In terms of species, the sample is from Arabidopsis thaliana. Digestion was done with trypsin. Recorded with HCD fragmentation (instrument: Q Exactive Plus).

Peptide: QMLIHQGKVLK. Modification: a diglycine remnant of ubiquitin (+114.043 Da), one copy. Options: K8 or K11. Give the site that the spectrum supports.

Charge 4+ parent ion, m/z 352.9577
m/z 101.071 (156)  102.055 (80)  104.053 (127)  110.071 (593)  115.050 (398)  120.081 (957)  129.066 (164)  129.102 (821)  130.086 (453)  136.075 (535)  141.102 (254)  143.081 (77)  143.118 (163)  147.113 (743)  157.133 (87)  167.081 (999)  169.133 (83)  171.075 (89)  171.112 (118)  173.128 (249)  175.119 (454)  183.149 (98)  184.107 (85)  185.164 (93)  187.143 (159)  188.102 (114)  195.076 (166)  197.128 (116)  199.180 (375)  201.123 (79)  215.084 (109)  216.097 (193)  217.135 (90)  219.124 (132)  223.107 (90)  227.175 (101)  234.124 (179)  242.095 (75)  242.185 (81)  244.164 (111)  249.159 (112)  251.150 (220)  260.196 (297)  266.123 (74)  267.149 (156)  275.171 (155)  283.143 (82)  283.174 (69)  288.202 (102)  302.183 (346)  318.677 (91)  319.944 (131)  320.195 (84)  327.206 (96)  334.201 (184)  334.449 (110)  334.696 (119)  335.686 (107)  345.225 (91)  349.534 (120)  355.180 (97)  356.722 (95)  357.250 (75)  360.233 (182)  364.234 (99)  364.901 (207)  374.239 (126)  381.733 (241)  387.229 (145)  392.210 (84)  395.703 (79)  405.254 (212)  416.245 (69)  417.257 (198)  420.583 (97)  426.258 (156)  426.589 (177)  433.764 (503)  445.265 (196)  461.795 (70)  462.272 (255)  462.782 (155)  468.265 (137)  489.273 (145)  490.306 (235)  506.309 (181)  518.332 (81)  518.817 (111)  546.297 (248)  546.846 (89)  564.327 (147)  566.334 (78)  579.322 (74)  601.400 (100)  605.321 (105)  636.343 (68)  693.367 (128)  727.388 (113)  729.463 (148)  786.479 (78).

K8 bears the modification, and the peptide is QMLIHQGK[GG]VLK. Supporting ion data: y1+ at 147.113 and y2+ at 260.196. Fit: K8, not K11.

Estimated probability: 99%
Fragment matches:
| m/z | ion |
|---|---|
| 147.113 | y1+ +K |
| 260.196 | y2+ +L |
| 601.400 | y4+ +K[GG]V |
| 786.479 | y6+ +QG |
| 462.272 | y7++ +H |
| 518.817 | y8++ +I |
| 129.102 | y1-H2O+ |
| 130.086 | y1-NH3+ |
| 242.185 | y2-H2O+ |
| 242.095 | b2-H2O+ |
| 355.180 | b3-H2O+ |
| 468.265 | b4-H2O+ |
| 605.321 | b5-H2O+ |
| 395.703 | b7-H2O++ |
| 101.071 | a1+ |
| 104.053 | imm. M |
| 110.071 | imm. H |